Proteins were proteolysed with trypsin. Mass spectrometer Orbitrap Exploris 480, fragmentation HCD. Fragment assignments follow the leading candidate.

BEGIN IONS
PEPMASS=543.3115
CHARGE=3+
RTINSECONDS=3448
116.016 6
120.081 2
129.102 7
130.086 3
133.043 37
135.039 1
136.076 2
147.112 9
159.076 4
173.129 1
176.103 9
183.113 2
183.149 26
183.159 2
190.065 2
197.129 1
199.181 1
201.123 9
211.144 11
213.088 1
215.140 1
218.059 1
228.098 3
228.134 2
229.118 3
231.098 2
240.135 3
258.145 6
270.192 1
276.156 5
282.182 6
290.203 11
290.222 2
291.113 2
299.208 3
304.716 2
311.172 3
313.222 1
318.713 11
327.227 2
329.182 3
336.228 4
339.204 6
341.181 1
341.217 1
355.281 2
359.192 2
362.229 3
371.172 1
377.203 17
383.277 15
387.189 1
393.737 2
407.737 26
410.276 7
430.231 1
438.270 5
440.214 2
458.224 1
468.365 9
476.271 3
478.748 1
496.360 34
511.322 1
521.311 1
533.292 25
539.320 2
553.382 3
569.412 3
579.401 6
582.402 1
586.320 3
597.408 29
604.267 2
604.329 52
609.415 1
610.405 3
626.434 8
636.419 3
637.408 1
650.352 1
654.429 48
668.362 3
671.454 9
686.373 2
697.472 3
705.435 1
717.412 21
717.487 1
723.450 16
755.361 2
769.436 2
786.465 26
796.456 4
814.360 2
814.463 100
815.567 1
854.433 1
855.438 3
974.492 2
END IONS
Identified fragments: y1 at 147.112 | y2 at 276.156 | y3 at 377.203 | y4 at 476.271 | y5 at 533.292 | y6 at 604.329 | y7 at 717.412 | y9 at 974.492 | b2 at 270.192 | b3 at 383.277 | b4 at 496.360 | b5 at 597.408 | b5^2 at 299.208 | b6 at 654.429 | b7 at 814.463 | b7^2 at 407.737 | y1-18 at 129.102 | y1-17 at 130.086 | y2-18 at 258.145 | y3-18 at 359.192 | y6-18 at 586.320 | y9-18^2 at 478.748 | b5-18 at 579.401 | b5-18^2 at 290.203 | b6-18 at 636.419 | b6-17 at 637.408 | b6-18^2 at 318.713 | b7-18 at 796.456 | b10-18^2 at 539.320 | a3 at 355.281 | a4 at 468.365 | a5 at 569.412 | a6 at 626.434 | a7 at 786.465 | int TG at 159.076 | int VT-28 at 173.129 | int VT-18 at 183.113 | int PL-28 at 183.149 | int GC(cam)-28 at 190.065 | int IT-18 at 197.129 | int VT at 201.123 | int PL at 211.144 | int TE-18 at 213.088 | int IT at 215.140 | int GC(cam) at 218.059 | int AGV at 228.134 | int TE at 231.098 | int PLA at 282.182 | int AGVT at 329.182 | int PLAG at 339.204 | int LAGV at 341.217 | int C(cam)PL at 371.172 | int GVTE at 387.189 | int PLAGV at 438.270 | C(cam) immonium at 133.043
Call: RILITGC(cam)PLAGVTEK
Certainty: near certain, 99%
Other possibilities: none
Modified residues: carbamidomethylation on C7 | Chemical formula: C71H126N20O21S | Calculated mass: 1626.9127 Da | Precursor mass error: -0.0 ppm | Share of listed intensity explained: 83% | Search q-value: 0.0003 | Residues whose order the peaks leave open: R1-I2